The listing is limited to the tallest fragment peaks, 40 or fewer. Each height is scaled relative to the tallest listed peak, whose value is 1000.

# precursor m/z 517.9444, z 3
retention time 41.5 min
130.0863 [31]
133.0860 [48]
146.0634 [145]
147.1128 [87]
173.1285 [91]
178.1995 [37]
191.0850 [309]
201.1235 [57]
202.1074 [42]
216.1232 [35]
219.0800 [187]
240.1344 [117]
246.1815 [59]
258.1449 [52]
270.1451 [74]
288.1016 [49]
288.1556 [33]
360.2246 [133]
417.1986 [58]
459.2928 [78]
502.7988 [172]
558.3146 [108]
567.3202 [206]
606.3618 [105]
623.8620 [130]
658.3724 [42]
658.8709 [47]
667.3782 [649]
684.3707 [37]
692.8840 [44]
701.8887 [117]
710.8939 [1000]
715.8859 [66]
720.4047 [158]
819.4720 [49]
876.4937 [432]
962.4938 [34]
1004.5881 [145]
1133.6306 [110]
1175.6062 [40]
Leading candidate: MSSIEKGVNFVNVK [99%]
Formula: C68H114N18O21S
Precursor error: -0.8 ppm
Share of listed intensity explained: 90%
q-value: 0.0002
Order not shown by the fragments: none
Ion assignments: 130.09 [y1-NH3+]; 147.11 [y1+]; 173.13 [int(SI-CO)]; 191.09 [a2+]; 201.12 [int(SI)]; 219.08 [b2+]; 240.13 [int(EK-H2O)]; 246.18 [y2+]; 258.14 [int(EK)]; 270.15 [int(SSI-H2O)]; 288.10 [b3-H2O+]; 288.16 [int(SSI)]; 360.22 [y3+]; 417.20 [int(SSIE)]; 459.29 [y4+]; 502.80 [y9++]; 558.31 [y10-H2O++]; 567.32 [y10++]; 606.36 [y5+]; 623.86 [y11++]; 658.37 [y12-H2O++]; 658.87 [y12-NH3++]; 667.38 [y12++]; 701.89 [y13-H2O++]; 710.89 [y13++]; 720.40 [y6+]; 819.47 [y7+]; 876.49 [y8+]; 1004.59 [y9+]; 1133.63 [y10+]

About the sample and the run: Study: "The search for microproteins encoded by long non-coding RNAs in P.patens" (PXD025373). Sample origin: Physcomitrium patens. Recorded for this sample: material: gametophore; extract: endogenous peptides. Undigested sample; no protease applied. Recorded with HCD fragmentation (instrument: Q Exactive HF).